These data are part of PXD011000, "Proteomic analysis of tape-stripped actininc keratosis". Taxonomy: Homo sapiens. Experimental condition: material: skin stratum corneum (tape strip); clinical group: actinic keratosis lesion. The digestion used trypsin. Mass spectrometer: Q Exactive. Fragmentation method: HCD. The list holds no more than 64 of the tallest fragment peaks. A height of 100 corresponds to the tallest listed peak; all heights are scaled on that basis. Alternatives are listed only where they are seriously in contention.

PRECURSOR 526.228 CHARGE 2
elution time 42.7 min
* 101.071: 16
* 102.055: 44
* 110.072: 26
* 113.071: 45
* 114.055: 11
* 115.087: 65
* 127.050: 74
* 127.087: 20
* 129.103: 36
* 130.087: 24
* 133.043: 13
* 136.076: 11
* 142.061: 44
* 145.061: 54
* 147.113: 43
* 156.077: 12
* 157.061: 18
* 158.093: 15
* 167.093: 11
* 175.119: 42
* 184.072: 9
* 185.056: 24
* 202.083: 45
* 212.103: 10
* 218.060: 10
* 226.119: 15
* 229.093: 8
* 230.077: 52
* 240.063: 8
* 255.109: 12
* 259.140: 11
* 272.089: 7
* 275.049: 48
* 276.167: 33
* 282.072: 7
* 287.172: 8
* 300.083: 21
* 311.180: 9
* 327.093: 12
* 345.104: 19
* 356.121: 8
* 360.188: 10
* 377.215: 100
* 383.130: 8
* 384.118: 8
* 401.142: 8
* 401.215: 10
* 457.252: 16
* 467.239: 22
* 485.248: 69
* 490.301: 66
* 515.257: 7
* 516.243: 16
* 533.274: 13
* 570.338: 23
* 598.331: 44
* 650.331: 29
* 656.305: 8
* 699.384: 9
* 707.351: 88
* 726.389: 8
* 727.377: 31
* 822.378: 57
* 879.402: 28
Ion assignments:
imm C(cam) 133.043
a1+ 145.061
y1-NH3+ 158.093
y1+ 175.119
a2+ 202.083
b2+ 230.077
y2-NH3+ 259.140
y2+ 276.167
b3-H2O+ 327.093
b3+ 345.104
y3-NH3+ 360.188
y3+ 377.215
b4-H2O+ 384.118
y4+ 490.301
y5+ 650.331
y6+ 707.351
y7+ 822.378
y8+ 879.402
Candidate: [Carbamidomethyl]-DGDGC[Carbamidomethyl]ITTR 85%
PTMs: carbamidomethylation on the N-terminus and carbamidomethylation on C5 | Molecular formula: C39H66N14O18S | Calculated monoisotopic mass: 1050.4400 Da | Explained intensity: 41% | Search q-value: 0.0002 | Order taken from the database: none